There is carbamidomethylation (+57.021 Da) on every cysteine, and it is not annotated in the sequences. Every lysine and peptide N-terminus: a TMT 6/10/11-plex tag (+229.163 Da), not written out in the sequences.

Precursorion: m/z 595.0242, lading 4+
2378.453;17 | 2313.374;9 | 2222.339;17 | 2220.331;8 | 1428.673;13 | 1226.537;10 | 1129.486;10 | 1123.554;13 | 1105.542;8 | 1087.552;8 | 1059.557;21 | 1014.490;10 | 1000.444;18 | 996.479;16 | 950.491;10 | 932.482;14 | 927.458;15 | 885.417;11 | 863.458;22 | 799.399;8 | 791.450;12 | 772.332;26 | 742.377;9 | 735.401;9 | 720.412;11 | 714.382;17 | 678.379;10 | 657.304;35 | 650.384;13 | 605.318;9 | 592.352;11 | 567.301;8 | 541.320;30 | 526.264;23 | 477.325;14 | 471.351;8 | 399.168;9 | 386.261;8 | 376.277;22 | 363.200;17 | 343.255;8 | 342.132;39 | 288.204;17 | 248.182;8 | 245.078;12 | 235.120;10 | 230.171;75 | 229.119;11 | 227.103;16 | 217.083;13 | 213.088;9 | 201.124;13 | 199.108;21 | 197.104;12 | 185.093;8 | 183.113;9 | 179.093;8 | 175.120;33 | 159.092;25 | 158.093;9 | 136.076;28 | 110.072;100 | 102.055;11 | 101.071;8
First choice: LM(+15.99)DHGQSHPEDIDMYSTR
Match probability: 99%
Lower-ranked matches: nothing close
Chemical formula: C96[13C]4H154N27[15N]O35S2
Intensity explained: 61%
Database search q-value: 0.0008
Order taken from the database: M2-D3, S16-T17
Peaks accounted for:
2378.453;17 "unassigned" | 2313.374;9 "unassigned" | 2222.339;17 "unassigned" | 2220.331;8 "unassigned" | 1428.673;13 "b11-CH4SO" | 1226.537;10 "y10" | 1129.486;10 "y9" | 1123.554;13 "unassigned" | 1105.542;8 "unassigned" | 1087.552;8 "b8-CH4SO" | 1059.557;21 "unassigned" | 1014.490;10 "b7" | 1000.444;18 "y8" | 996.479;16 "b7-H2O" | 950.491;10 "b7-CH4SO" | 932.482;14 "unassigned" | 927.458;15 "b6" | 885.417;11 "y7" | 863.458;22 "b6-CH4SO" | 799.399;8 "b5" | 791.450;12 "unassigned" | 772.332;26 "y6" | 742.377;9 "b4" | 735.401;9 "b5-CH4SO" | 720.412;11 "unassigned" | 714.382;17 "a4" | 678.379;10 "b4-CH4SO" | 657.304;35 "y5" | 650.384;13 "unassigned" | 605.318;9 "b3" | 592.352;11 "unassigned" | 567.301;8 "unassigned" | 541.320;30 "b3-CH4SO" | 526.264;23 "y4" | 477.325;14 "unassigned" | 471.351;8 "unassigned" | 399.168;9 "unassigned" | 386.261;8 "unassigned" | 376.277;22 "unassigned" | 363.200;17 "y3" | 343.255;8 "b1" | 342.132;39 "int. PED" | 288.204;17 "unassigned" | 248.182;8 "unassigned" | 245.078;12 "unassigned" | 235.120;10 "unassigned" | 230.171;75 "tag ion" | 229.119;11 "unassigned" | 227.103;16 "unassigned" | 217.083;13 "unassigned" | 213.088;9 "unassigned" | 201.124;13 "unassigned" | 199.108;21 "unassigned" | 197.104;12 "unassigned" | 185.093;8 "unassigned" | 183.113;9 "unassigned" | 179.093;8 "unassigned" | 175.120;33 "y1" | 159.092;25 "unassigned" | 158.093;9 "y1-NH3" | 136.076;28 "Imm-Y" | 110.072;100 "Imm-H" | 102.055;11 "Imm-E" | 101.071;8 "Imm-Q"

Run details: The sample under study is from Homo sapiens. The sample: strain: iPSC line with NKX2-1 GFP and SFTPC tdTomato reporters; material: iPSC-derived alveolar epithelial type 2 cells; genotype: doxycycline-inducible KRAS G12D in AAVS1; extract: whole proteome; tmt mix: doxycycline vs vehicle. Digestion: trypsin. The mass spectrometer used for acquisition was Q Exactive HF-X. Fragment peaks have been charge-reduced to 1+ wherever their charge could be determined.